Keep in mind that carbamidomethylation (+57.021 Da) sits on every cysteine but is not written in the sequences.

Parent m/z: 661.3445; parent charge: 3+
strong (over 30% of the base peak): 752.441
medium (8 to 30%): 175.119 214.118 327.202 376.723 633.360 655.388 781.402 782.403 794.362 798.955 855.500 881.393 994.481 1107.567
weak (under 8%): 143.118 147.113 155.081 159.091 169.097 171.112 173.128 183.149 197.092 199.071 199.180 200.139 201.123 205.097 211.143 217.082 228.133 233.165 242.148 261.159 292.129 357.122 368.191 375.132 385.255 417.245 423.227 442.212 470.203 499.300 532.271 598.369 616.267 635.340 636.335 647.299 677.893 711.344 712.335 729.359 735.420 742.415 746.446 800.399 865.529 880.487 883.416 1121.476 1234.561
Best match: EMNIQLATSEIPGVNPIR
ID confidence: 90%
Could also be: -
Mods: none
Elemental formula: C85H144N24O28S
Bond coverage: 10 of 17
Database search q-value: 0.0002
From protein: RRM domain-containing protein (A0A7M6UUY5)
Location: 174-191
Fragment ions:
175.119: y1
357.122: b3-H2O
368.191: internal-PGVN
375.132: b3
376.723: y7++
385.255: y3
470.203: b4-H2O
499.300: y4
598.369: y5
655.388: y6
711.344: b6-H2O
712.335: b6-NH3
729.359: b6
735.420: y7-NH3
752.441: y7
800.399: b7
865.529: y8
Probably mixed in: IPKDMYEDELIPLFEK/3 at m/z 660.67, with y1 147.113, b2 211.143, y3 423.227, y5 633.360, y6 746.446, b9 1121.476, b10 1234.561

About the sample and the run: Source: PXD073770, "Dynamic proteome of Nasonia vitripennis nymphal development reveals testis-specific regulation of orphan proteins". The sample analysed here came from Nasonia vitripennis. The proteins were cleaved with trypsin. Mass spectrometer used: Q Exactive HF.